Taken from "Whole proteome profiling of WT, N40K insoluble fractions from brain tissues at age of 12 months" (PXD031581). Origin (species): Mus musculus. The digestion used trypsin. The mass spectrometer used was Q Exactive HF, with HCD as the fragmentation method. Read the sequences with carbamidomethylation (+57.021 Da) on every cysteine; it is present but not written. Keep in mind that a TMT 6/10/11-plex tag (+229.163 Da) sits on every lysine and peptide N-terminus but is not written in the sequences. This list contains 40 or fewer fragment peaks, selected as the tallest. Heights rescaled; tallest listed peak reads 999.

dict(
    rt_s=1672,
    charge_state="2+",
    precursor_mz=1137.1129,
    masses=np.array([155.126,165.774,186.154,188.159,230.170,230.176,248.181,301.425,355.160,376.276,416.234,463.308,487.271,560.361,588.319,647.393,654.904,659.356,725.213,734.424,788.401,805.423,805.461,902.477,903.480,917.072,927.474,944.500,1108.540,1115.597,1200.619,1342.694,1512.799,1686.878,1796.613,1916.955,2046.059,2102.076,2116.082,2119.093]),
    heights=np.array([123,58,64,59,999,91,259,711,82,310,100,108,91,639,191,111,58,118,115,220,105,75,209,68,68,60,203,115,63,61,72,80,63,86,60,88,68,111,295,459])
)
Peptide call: GEATAERPGEAAVASSPSK
Estimated confidence: high
Mods: only the fixed ones
Elemental formula: C90[13C]8H163N25[15N]2O34
Monoisotopic mass: 2272.2065 Da
Precursor error: +2.1 ppm
Explained intensity: 52%
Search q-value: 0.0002
Protein match: Myristoylated alanine-rich C-kinase substrate (Marcks, P26645)
Protein's organism: Mus musculus
Measured neutral mass: 2272.211 Da
Marked peaks:
whole tag: 230.170
PGEA internal: 355.160
y1: 376.276
b2: 416.234
y2: 463.308
b3: 487.271
y3: 560.361
b4: 588.319
y4: 647.393
b5: 659.356
y5: 734.424
b6: 788.401
y6: 805.461
b7-NH3: 927.474
b7: 944.500